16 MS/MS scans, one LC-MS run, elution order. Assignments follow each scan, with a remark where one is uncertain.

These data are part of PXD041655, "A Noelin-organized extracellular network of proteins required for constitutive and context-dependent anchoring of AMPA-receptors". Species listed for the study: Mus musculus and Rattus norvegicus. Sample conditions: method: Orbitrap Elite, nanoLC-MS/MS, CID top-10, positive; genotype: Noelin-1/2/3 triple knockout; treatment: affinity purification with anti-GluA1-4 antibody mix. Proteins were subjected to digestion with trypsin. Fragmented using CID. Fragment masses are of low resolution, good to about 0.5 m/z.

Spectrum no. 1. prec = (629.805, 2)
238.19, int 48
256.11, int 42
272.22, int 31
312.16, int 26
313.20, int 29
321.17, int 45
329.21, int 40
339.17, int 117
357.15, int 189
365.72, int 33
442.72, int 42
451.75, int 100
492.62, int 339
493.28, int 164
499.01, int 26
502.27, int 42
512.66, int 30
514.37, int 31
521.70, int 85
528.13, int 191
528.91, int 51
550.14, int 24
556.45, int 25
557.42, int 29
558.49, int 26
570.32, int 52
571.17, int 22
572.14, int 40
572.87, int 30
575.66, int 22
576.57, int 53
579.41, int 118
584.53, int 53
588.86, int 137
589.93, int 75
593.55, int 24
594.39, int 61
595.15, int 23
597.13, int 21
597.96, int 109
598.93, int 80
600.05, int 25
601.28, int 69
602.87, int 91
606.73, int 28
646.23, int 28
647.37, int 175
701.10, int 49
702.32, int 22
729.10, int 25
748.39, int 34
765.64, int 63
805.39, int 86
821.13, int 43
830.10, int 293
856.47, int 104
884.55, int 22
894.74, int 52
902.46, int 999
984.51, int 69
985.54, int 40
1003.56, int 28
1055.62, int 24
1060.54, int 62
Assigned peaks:
272.22	y2 +PR
647.37	y5 +PS[Formyl]Y
748.39	y6 +T
805.39	y7 +G
902.46	y8 +P
451.75	y8²⁺
1003.56	y9 +T
502.27	y9²⁺
1060.54	y10 +G
579.41	y11²⁺ +P
256.11	b3 +TPG
357.15	b4 +T
238.19	b3-H2O
339.17	b4-H2O
493.28	b6-H2O
594.39	b7-H2O
329.21	a4
Candidates, best first:
1. TPGTPGTPS[Formyl]YPR - 85%
Modified residues: formylation on S9 | Chemical formula: C55H83N15O19 | Explained intensity: 45%

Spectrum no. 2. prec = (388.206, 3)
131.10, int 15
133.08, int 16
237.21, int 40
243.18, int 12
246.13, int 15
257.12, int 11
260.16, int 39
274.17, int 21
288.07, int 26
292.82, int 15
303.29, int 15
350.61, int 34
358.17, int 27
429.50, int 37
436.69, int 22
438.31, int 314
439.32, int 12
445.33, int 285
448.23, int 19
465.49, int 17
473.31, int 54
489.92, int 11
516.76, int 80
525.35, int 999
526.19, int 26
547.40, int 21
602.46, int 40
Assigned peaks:
473.31	y4
237.21	y4²⁺
602.46	y5 +E
358.17	y6²⁺ +L
438.31	y7²⁺ +C[Carbamidomethyl]
525.35	y8²⁺ +C[Propionamide]
288.07	b2 +IC[Propionamide]
448.23	b3 +C[Carbamidomethyl]
260.16	a2
516.76	y8-NH3²⁺ or y8-H2O²⁺
Candidates, best first:
1. IC[Propionamide]C[Carbamidomethyl]LEGLKR - 75%

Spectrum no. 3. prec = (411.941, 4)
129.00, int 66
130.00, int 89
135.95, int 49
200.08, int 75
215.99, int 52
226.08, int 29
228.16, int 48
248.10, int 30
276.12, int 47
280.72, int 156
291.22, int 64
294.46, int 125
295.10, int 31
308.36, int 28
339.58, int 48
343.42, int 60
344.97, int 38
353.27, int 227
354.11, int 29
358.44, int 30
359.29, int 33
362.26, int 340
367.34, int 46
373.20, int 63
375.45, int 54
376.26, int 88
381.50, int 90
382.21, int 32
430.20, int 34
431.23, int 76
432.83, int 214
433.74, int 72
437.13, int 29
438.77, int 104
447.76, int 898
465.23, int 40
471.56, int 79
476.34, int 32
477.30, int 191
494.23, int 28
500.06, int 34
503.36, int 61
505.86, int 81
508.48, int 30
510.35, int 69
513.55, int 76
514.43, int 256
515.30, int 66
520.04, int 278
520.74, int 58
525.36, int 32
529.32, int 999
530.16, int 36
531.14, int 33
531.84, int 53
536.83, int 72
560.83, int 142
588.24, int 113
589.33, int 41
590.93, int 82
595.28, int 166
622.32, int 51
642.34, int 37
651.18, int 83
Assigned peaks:
291.22	y3 +GSK
465.23	y4 +C[Propionamide]
651.18	y6 +GE
447.76	y8²⁺ +DK
529.32	y9²⁺ +Y
353.27	y9³⁺
477.30	y11³⁺ +WW
588.24	b4
376.26	b5²⁺ +Y
590.93	b9²⁺
130.00	y1-NH3
438.77	y8-H2O²⁺
589.33	b4 13C
Candidates, best first:
1. SKWWYDKGEC[Propionamide]GSK - 65%

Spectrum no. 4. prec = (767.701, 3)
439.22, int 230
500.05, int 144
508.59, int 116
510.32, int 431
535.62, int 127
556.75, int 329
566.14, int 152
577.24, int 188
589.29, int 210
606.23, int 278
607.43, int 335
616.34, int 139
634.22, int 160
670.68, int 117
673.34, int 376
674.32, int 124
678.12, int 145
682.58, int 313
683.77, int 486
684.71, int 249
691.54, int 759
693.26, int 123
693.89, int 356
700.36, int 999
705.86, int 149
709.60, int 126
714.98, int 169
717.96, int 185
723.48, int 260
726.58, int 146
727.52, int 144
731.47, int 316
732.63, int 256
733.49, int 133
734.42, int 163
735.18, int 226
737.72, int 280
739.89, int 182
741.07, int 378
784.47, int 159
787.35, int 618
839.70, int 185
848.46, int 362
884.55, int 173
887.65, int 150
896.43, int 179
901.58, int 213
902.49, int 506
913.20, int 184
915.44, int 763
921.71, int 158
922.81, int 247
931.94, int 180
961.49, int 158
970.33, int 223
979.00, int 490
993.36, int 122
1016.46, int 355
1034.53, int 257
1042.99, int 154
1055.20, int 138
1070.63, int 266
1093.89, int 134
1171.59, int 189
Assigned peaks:
439.22	y3 +TYR
510.32	y4 +A
673.34	y5 +Y
787.35	y6 +N
915.44	y7 +Q
1016.46	y8 +T
616.34	y10²⁺ +TN
700.36	y12²⁺ +PA
784.47	y14²⁺ +PA
848.46	y15²⁺ +K
979.00	y17²⁺ +NF
1042.99	y18²⁺ +Q
1093.89	y19²⁺ +T
606.23	b5
734.42	b6 +K
902.49	b8 +PA
1070.63	b10 +PA
1171.59	b11 +T
693.89	b13²⁺ +NT
896.43	b16²⁺ +QNY
931.94	b17²⁺ +A
674.32	y5 13C
Candidates, best first:
1. N[Deamidated]TQNFKPAPATNTQNYATYR - 85%
2. NTQ[Deamidated]NFKPAPATNTQNYATYR - 5%
Modified residues: deamidation on N1 | Chemical formula: C100H149N29O34 | Explained intensity: 45%

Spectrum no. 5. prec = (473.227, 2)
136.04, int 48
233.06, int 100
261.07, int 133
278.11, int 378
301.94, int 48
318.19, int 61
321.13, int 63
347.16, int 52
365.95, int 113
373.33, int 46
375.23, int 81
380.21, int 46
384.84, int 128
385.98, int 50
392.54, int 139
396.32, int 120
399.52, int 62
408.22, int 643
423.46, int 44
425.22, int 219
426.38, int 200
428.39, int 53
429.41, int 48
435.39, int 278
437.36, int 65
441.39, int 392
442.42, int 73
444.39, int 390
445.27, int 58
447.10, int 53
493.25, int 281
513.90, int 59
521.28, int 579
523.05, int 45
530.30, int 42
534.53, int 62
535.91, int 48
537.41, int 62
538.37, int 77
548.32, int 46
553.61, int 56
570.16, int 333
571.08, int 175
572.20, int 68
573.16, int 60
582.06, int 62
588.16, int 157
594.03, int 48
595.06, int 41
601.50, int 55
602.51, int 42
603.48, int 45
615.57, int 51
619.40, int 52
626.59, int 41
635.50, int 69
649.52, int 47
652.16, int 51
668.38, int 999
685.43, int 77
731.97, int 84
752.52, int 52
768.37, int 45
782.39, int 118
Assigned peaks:
321.13	y2 +C[Propionamide]K
408.22	y3 +S
521.28	y4 +L
668.38	y5 +F
782.39	y6 +N
278.11	b2 +YN
425.22	b3 +F
538.37	b4 +L
261.07	b2-NH3
Candidates, best first:
1. YNFLSC[Propionamide]K - 75%

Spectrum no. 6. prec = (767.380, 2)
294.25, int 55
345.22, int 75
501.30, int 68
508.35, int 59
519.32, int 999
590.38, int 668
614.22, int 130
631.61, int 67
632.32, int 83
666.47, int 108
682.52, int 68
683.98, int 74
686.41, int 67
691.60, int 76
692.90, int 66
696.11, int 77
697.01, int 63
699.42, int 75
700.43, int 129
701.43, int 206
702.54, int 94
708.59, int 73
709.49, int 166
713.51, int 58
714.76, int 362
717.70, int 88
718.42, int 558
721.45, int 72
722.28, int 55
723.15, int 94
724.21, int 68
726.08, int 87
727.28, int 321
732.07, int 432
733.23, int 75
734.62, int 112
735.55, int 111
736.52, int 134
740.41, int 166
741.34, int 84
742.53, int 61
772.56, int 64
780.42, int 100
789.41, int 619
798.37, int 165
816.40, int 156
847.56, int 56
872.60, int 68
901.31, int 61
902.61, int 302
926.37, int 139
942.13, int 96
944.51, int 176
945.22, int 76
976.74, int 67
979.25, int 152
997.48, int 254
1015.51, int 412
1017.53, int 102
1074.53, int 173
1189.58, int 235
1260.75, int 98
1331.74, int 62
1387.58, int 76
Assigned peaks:
294.25	y2 +FK
519.32	y5 +PGA
590.38	y6 +A
718.42	y7 +Q
789.41	y8 +A
902.61	y9 +L
1017.53	y10 +D
1074.53	y11 +G
1189.58	y12 +S[Formyl]
1260.75	y13 +A
1331.74	y14 +A
666.47	y14²⁺
345.22	b4
632.32	b7 +S[Formyl]GD
816.40	b9 +LA
944.51	b10 +Q
1015.51	b11 +A
1387.58	b15
501.30	y5-H2O
700.43	y7-H2O
701.43	y7-NH3
772.56	y8-NH3
614.22	b7-H2O
727.28	b8-H2O
798.37	b9-H2O
926.37	b10-H2O
997.48	b11-H2O
702.54	y7-NH3 13C
Candidates, best first:
1. TTAAS[Formyl]GDLAQAPGAFK - 90%
Modified residues: formylation on S5 | Chemical formula: C66H104N18O24 | Explained intensity: 64% | Source protein: Microtubule-associated protein 2 (Map2, P20357) | Organism: Mus musculus

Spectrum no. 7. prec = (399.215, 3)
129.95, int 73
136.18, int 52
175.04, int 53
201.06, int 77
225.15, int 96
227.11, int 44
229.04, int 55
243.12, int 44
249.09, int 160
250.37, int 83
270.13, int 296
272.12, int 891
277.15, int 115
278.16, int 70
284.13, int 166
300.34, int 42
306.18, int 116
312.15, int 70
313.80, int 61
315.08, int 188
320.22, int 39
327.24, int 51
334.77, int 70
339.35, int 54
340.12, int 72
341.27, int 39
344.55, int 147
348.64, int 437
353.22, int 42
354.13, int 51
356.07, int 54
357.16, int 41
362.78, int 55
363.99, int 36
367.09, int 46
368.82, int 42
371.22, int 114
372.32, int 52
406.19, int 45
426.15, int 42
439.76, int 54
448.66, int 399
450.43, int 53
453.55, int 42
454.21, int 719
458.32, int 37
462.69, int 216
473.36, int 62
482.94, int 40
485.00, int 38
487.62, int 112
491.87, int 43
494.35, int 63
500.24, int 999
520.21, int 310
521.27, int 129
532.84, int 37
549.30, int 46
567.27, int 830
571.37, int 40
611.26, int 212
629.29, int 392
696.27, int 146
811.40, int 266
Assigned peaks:
175.04	y1 +R
272.12	y2 +P
500.24	y4 +DI
629.29	y5 +E
315.08	y5²⁺
454.21	b4
567.27	b5 +L
284.13	b5²⁺
696.27	b6 +E
348.64	b6²⁺
811.40	b7 +D
406.19	b7²⁺
462.69	b8²⁺ +I
611.26	y5-H2O
306.18	y5-H2O²⁺
549.30	b5-H2O
Candidates, best first:
1. EKD[Dehydrated]VLEDIPR - 60%
2. E[Dehydrated]KDVLEDIPR - 20%

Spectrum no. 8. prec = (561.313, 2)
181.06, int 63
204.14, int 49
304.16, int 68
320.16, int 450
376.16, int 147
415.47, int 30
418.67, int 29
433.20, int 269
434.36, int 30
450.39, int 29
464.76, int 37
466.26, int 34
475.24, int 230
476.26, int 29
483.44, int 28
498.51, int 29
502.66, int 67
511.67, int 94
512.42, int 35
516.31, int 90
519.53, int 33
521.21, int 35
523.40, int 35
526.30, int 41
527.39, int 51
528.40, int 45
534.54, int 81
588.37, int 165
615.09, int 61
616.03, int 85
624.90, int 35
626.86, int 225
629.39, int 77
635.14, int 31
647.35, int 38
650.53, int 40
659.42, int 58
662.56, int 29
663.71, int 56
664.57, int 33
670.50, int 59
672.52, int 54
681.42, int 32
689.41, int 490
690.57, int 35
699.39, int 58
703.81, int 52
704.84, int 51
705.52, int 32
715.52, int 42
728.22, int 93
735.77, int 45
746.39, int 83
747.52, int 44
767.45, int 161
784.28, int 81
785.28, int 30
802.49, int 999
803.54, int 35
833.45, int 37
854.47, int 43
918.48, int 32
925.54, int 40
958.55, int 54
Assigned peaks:
204.14	y2 +GK
376.16	y4 +GD
475.24	y5 +V
588.37	y6 +I
689.41	y7 +T
802.49	y8 +L
320.16	b2 +YK[Formyl]
433.20	b3 +L
647.35	b5 +TI
746.39	b6 +V
918.48	b8 +GD
516.31	b4-H2O
629.39	b5-H2O
434.36	b3 13C
476.26	y5 13C
690.57	y7 13C
747.52	b6 13C
Candidates, best first:
1. YK[Formyl]LTIVGDGK - 85%
2. [Formyl]-YKLTIVGDGK - 5%
Modified residues: formylation on K2 | Chemical formula: C51H84N12O16 | Explained intensity: 56%

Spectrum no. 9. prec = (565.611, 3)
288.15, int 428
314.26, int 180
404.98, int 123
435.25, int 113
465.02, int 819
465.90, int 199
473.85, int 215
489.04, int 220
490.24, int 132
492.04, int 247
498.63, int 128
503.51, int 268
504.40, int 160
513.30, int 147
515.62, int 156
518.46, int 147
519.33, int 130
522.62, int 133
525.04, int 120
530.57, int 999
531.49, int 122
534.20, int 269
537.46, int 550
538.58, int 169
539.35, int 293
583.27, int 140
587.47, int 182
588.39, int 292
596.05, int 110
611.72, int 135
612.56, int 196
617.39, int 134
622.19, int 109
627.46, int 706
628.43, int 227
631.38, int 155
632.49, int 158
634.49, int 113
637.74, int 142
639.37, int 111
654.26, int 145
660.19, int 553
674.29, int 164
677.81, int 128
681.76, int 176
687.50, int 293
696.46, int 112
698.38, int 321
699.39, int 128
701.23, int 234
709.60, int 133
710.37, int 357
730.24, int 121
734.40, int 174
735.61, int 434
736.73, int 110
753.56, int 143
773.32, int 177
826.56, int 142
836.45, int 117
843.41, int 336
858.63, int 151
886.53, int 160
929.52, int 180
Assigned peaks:
288.15	y2 +LR
530.57	y4 +EI
627.46	y5 +P
698.38	y6 +A
836.45	b8
534.20	b10²⁺ +C[Carbamidomethyl]A
588.39	y10²⁺ or a6
531.49	y4 13C
628.43	y5 13C
699.39	y6 13C
Candidates, best first:
1. TVC[Carbamidomethyl]GTPGYC[Carbamidomethyl]APEILR with an M+1 precursor - 90%
Modified residues: carbamidomethylation on C3 and carbamidomethylation on C9 | Chemical formula: C72H116N20O23S2 | Explained intensity: 25%

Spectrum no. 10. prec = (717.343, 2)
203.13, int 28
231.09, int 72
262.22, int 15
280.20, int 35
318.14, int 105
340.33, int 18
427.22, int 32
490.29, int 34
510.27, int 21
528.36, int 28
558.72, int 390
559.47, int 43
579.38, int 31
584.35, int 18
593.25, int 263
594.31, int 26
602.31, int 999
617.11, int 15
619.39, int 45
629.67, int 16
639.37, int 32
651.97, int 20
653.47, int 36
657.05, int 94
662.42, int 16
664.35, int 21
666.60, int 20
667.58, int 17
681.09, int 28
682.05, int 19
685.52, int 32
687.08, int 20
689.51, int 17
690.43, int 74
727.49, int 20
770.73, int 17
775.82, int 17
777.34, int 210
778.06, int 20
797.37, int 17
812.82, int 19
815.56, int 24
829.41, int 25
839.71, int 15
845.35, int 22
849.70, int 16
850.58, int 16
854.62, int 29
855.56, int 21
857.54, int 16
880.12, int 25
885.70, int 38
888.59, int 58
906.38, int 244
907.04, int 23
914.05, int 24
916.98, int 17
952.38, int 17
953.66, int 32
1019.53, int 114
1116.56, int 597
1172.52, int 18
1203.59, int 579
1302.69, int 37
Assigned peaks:
490.29	y4
619.39	y5 +E
690.43	y6 +A
777.34	y7 +S
906.38	y8 +E
1019.53	y9 +I
1116.56	y10 +P
558.72	y10²⁺
1203.59	y11 +S
1302.69	y12 +V
231.09	b2 +MV
318.14	b3 +S
528.36	b5 +PI
1172.52	b11
593.25	y11-H2O²⁺
639.37	b6-H2O
797.37	b8-H2O
203.13	a2
602.31	y11²⁺ or y5-NH3
Candidates, best first:
1. MVSPIESAEDLS[Formyl]K - 90%
Modified residues: formylation on S12 | Chemical formula: C60H100N14O24S | Explained intensity: 78%

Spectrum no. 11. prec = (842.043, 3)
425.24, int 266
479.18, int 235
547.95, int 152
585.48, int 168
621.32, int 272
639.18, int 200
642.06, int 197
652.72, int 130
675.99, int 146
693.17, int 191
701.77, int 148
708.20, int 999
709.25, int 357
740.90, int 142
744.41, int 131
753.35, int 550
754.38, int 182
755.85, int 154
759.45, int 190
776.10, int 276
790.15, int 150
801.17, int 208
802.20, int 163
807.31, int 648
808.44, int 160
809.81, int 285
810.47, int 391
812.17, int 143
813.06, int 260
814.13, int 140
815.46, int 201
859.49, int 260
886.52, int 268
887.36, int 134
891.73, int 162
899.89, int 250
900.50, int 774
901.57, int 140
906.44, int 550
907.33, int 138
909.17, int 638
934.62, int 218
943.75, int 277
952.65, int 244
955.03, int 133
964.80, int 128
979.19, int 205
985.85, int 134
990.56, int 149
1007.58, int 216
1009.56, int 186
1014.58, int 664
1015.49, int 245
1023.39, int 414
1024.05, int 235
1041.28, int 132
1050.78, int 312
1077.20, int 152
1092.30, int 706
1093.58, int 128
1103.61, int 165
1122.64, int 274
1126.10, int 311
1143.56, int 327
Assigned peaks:
425.24	y3 +SYR
753.35	y6 +NDV
900.50	y7 +F
1014.58	y8 +N
1143.56	y9 +E
701.77	y11²⁺ +C[Carbamidomethyl]V
1077.20	y18²⁺
1009.56	b10
1122.64	b11 +I
642.06	b12²⁺ +C[Carbamidomethyl]
755.85	b14²⁺ +VE
813.06	b15²⁺ +N
886.52	b16²⁺ +F
943.75	b17²⁺ +N
1050.78	b19²⁺ +DV
621.32	y5-H2O
934.62	b17-H2O²⁺
754.38	y6 13C
901.57	y7 13C
1015.49	y8 13C
Candidates, best first:
1. AGQN[Deamidated]GWHVSAIC[Carbamidomethyl]VENFNDVSYR - 90%
2. AGQ[Deamidated]NGWHVSAIC[Carbamidomethyl]VENFNDVSYR - 5%
Modified residues: deamidation on N4 and carbamidomethylation on C12 | Chemical formula: C109H158N32O36S | Explained intensity: 34%

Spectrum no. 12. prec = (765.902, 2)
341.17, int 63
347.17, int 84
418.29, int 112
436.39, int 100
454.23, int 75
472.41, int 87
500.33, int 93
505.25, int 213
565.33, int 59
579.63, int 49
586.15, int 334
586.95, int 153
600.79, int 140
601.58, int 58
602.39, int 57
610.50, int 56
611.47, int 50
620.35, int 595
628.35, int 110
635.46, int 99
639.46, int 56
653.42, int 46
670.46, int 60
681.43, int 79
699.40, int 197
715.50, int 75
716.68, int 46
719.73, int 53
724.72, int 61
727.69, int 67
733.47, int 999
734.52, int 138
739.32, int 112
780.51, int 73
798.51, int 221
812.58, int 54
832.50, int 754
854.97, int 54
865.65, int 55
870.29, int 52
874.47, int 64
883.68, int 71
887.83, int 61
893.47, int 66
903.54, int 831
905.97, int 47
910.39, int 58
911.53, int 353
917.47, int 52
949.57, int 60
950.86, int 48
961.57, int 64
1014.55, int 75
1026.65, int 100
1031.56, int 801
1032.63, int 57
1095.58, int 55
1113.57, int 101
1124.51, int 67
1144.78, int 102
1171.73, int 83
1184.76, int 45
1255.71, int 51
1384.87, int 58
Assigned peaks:
347.17	y3 +AEK
418.29	y4 +A
505.25	y5 +S
620.35	y6 +D
733.47	y7 +L
832.50	y8 +V
903.54	y9 +A
1031.56	y10 +Q
1144.78	y11 +L
500.33	b5
628.35	b6 +Q
699.40	b7 +A
798.51	b8 +V
911.53	b9 +L
1026.65	b10 +D
1113.57	b11 +S
1184.76	b12 +A
1255.71	b13 +A
1384.87	b14 +E
715.50	y7-H2O
1014.55	y10-NH3
610.50	b6-H2O
681.43	b7-H2O
780.51	b8-H2O
893.47	b9-H2O
1095.58	b11-H2O
472.41	a5
734.52	y7 13C
1032.63	y10 13C
Candidates, best first:
1. GLS[Formyl]TLQAVLDSAAEK - 35%
2. [Formyl]-GLSTLQAVLDSAAEK - 25%
3. GLST[Formyl]LQAVLDSAAEK - 20%

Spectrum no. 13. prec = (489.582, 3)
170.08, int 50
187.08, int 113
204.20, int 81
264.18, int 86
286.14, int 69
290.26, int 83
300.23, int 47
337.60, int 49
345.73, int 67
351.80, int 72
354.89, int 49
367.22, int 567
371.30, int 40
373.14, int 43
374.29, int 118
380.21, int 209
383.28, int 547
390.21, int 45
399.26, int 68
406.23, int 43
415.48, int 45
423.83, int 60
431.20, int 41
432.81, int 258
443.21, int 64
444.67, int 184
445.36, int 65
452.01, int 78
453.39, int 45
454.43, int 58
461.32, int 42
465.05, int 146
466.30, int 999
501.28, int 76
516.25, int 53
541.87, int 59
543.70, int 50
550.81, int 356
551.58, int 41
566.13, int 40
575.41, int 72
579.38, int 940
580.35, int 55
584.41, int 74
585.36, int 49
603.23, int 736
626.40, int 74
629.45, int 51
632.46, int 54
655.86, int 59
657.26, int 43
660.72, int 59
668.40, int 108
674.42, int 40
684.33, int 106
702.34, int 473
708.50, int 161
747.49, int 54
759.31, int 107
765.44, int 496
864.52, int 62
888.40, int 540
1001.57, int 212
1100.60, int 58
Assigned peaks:
204.20	y2 +GK
367.22	y3 +Y
466.30	y4 +V
579.38	y5 +L
290.26	y5²⁺
708.50	y6 +E
354.89	y6²⁺
765.44	y7 +G
383.28	y7²⁺
864.52	y8 +V
432.81	y8²⁺
584.41	y11²⁺ +N[Deamidated]GM
300.23	b2 +IW
603.23	b5 +N[Deamidated]GM
702.34	b6 +V
351.80	b6²⁺
759.31	b7 +G
380.21	b7²⁺
888.40	b8 +E
444.67	b8²⁺
1001.57	b9 +L
501.28	b9²⁺
1100.60	b10 +V
550.81	b10²⁺
632.46	b11²⁺ +Y
187.08	y2-NH3
374.29	y7-H2O²⁺
668.40	y12-H2O²⁺
684.33	b6-H2O
580.35	y5 13C
Candidates, best first:
1. IWN[Deamidated]GMVGELVYGK - 98%
Modified residues: deamidation on N3 | Chemical formula: C68H103N15O19S | Explained intensity: 80%

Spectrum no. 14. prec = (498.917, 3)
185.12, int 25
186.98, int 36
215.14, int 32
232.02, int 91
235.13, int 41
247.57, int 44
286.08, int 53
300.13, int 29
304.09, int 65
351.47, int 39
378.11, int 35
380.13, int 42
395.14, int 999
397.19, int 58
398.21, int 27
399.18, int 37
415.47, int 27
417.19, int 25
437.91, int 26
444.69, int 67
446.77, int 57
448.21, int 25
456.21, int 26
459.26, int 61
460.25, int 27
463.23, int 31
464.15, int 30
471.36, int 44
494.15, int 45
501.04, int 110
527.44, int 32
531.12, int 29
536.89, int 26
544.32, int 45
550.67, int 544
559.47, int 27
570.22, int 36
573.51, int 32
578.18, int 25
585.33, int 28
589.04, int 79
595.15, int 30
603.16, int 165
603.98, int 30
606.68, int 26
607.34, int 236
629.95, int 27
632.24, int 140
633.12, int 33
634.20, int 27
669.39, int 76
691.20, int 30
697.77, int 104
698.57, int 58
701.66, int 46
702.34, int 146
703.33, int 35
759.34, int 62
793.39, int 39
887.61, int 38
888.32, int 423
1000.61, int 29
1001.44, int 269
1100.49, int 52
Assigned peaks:
232.02	y2 +GR
395.14	y3 +Y
494.15	y4 +V
607.34	y5 +L
793.39	y7 +GE
446.77	y8²⁺ +V
300.13	b2 +IW
603.16	b5 +N[Deamidated]GM
702.34	b6 +V
759.34	b7 +G
380.13	b7²⁺
888.32	b8 +E
444.69	b8²⁺
1001.44	b9 +L
501.04	b9²⁺
1100.49	b10 +V
550.67	b10²⁺
632.24	b11²⁺ +Y
378.11	y3-NH3
603.98	b5 13C
703.33	b6 13C
Candidates, best first:
1. IWN[Deamidated]GMVGELVYGR - 95%
Modified residues: deamidation on N3 | Chemical formula: C68H103N17O19S | Explained intensity: 69%

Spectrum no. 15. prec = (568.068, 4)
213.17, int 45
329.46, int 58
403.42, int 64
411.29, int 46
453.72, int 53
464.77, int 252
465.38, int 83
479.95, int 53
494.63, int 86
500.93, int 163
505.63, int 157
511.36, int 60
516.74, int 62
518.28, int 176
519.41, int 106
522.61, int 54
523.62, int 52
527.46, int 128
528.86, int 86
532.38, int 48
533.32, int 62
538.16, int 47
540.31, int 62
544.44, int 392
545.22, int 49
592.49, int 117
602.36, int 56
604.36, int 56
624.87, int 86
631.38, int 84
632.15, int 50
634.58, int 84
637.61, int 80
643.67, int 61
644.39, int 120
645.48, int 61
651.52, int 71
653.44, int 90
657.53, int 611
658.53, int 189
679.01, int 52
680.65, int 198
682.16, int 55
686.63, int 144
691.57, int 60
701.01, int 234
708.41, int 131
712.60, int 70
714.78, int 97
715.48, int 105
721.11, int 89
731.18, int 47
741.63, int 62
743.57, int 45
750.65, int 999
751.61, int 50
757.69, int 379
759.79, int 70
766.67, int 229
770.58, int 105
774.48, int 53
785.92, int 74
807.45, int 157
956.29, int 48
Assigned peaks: no assignments
Candidates, best first: none found

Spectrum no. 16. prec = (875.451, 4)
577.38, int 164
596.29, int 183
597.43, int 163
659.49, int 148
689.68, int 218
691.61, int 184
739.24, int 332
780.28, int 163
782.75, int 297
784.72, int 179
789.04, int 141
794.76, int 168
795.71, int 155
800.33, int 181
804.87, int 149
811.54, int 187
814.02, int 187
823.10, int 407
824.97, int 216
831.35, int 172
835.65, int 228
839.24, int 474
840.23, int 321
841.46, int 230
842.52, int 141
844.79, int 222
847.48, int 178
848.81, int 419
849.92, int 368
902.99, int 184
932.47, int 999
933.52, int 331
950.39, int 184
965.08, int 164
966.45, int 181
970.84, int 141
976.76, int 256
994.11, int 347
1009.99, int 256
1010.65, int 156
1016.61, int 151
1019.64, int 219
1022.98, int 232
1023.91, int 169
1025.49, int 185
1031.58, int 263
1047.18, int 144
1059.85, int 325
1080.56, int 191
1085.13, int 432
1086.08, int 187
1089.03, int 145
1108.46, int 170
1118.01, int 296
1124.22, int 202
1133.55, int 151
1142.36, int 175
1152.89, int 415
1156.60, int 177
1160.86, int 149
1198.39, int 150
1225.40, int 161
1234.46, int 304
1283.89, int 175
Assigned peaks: no assignments
Candidates, best first: unknown